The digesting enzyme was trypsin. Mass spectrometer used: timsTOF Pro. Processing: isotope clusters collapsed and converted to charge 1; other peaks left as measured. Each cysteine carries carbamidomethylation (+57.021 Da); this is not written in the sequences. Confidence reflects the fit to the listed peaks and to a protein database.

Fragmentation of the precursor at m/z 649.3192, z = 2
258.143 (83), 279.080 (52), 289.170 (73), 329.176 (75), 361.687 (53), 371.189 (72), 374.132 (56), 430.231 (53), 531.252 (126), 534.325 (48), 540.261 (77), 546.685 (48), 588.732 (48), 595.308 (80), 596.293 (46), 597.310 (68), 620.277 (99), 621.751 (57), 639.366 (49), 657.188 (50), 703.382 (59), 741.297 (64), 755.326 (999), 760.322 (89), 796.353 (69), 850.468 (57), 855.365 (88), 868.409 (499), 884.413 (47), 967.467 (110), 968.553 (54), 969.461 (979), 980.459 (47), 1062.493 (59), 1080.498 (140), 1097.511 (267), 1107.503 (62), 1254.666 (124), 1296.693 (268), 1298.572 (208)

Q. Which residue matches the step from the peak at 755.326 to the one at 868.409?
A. gap=113.083; residue=leucine or isoleucine (L/I); residue mass=113.084

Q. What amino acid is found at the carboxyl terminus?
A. Arginine (R)

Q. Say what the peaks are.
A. 329.176 b3, 430.231 b4, 540.261 y8-H2O++, 595.308 y4, 755.326 y5, 868.409 y6, 969.461 y7, 1080.498 y8-NH3, 1097.511 y8

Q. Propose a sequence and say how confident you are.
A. SLQTICSWFR
Assignment confidence: very strong, 99%
Alternatives: none

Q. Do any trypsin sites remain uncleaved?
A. No, none.

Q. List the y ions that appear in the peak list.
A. y4, y5, y6, y7 and y8.

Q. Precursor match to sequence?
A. The mass error is -3.6 ppm, as the calculated m/z is 649.3215.